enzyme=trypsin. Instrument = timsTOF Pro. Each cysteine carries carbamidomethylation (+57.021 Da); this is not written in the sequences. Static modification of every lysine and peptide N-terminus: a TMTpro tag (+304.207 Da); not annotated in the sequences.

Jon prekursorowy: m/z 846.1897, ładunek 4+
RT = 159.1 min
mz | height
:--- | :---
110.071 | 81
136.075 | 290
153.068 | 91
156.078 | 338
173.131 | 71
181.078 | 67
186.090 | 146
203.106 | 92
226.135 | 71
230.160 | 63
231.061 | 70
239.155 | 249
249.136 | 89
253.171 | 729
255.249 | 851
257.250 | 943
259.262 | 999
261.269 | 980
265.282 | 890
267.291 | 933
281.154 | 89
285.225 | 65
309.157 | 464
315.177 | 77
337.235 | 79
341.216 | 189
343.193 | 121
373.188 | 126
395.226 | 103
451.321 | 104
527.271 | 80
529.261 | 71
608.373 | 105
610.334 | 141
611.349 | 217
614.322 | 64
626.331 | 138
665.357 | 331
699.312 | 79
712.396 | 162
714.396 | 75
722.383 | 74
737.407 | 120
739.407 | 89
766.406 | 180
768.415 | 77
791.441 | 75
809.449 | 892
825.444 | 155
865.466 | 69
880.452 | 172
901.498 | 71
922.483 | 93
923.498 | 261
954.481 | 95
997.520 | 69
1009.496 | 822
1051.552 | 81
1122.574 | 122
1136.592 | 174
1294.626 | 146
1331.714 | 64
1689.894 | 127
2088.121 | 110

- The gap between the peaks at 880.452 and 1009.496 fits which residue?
  Between the peaks lies a gap of 129.044, matching glutamate (E), for which the residue mass is 129.043.

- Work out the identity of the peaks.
  451.32 y1 +K | 611.35 y2 +C | 712.40 y3 +T | 809.45 y4 +P | 923.50 y5 +N | 1051.55 y6 +Q | 2088.12 y16 | 665.36 b3 +SLC | 766.41 b4 +T | 880.45 b5 +N | 1009.50 b6 +E | 1122.57 b7 +L | 1294.63 b9 +GD | 791.44 y4-H2O | 1331.71 y9-H2O | 341.22 internal-VLQ | 373.19 internal-VCL | 626.33 internal-PGVCLV

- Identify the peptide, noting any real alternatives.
  SLCTNELGDPGVCLVLQGLQNPTCK
Certainty: 99%
Other contenders: n/a

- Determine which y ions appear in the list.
  y1, y2, y3, y4, y5, y6 and y16.

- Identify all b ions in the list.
  b3, b4, b5, b6, b7 and b9.

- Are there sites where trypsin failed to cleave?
  The peptide contains none.

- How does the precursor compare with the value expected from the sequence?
  Theoretical m/z = 846.1920, thus error = -2.7 ppm.